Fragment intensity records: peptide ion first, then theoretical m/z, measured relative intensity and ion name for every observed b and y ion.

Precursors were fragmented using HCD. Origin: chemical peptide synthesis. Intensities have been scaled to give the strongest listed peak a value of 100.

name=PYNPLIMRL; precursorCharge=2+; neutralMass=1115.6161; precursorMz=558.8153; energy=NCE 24
mass/charge,height,assignment
132.102,11.0,y1
261.123,40.0,b2
371.736,3.0,y6++
375.166,72.0,b3
419.243,8.0,y3
428.757,12.0,y7++
493.268,8.0,b8++
510.289,3.0,y8++
532.328,5.0,y4
585.303,4.0,b5
645.412,6.0,y5
698.387,4.0,b6
742.464,100.0,y6
829.428,3.0,b7
856.507,81.0,y7
985.529,13.0,b8
1019.571,22.0,y8

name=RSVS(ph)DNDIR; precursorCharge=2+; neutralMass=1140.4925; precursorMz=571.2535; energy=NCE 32
mass/charge,height,assignment
175.119,12.0,y1
244.140,1.0,b2
288.203,100.0,y2
343.209,1.0,b3
517.273,8.0,y4
625.234,2.0,b5
632.300,3.0,y5
854.304,9.0,b7

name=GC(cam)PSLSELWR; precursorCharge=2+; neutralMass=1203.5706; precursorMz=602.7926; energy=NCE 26
mass/charge,height,assignment
175.119,2.0,y1
218.059,24.0,b2
361.198,1.0,y2
474.282,1.0,y3
494.267,100.0,y8++
515.228,1.0,b5
603.325,22.0,y4
690.357,15.0,y5
803.441,7.0,y6
890.473,8.0,y7
987.526,75.0,y8